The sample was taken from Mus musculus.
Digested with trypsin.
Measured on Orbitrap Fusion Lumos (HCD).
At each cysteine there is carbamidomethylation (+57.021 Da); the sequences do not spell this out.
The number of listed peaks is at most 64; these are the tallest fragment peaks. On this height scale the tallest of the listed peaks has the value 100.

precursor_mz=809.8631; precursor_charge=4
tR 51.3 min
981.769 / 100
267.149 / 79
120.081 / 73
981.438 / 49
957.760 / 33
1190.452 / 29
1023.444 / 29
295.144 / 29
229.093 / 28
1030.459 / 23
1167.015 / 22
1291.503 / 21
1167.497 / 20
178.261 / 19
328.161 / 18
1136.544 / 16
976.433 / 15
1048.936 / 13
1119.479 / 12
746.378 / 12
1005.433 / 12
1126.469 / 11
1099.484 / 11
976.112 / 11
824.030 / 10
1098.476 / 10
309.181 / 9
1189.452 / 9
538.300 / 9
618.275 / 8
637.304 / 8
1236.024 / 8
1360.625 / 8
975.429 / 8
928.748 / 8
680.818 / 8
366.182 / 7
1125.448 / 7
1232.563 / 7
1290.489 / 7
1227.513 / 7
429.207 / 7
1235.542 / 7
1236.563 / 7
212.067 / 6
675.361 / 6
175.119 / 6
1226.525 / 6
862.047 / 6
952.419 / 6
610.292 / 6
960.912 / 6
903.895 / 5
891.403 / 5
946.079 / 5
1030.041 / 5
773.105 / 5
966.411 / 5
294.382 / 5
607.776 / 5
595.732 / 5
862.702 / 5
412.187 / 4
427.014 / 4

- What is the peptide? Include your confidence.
  #1 FFASSNLHHVSECTQMSHLGCMHYTVR, probability 0.99

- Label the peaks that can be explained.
  m/z 120.081: F immonium
m/z 175.119: y1
m/z 267.149: a2
m/z 295.144: b2
m/z 366.182: b3
m/z 538.300: y4
m/z 637.304: y10^2+
m/z 675.361: y5
m/z 680.818: y11^2+
m/z 824.030: y20^3+
m/z 928.748: y23^3+
m/z 957.760: y24^3+
m/z 981.438: y25^3+
m/z 981.769: y25^3+ iso1
m/z 1005.433: y16^2+
m/z 1023.444: y8
m/z 1030.459: y26^3+
m/z 1048.936: y17^2+
m/z 1098.476: y18^2+
m/z 1136.544: y9
m/z 1167.015: y19^2+
m/z 1226.525: y20-H2O^2+
m/z 1235.542: y20^2+
m/z 1360.625: y11

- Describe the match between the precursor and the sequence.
  Calculation gives m/z 809.8625, hence an error of +0.8 ppm.

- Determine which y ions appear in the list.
  y1, y4, y5, y8, y9, y10, y11, y16, y17, y18, y19, y20, y23, y24, y25 and y26.

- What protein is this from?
  2-aminomuconic semialdehyde dehydrogenase (Aldh8a1, Q8BH00), residues 116 to 142.

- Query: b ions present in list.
  b2 and b3.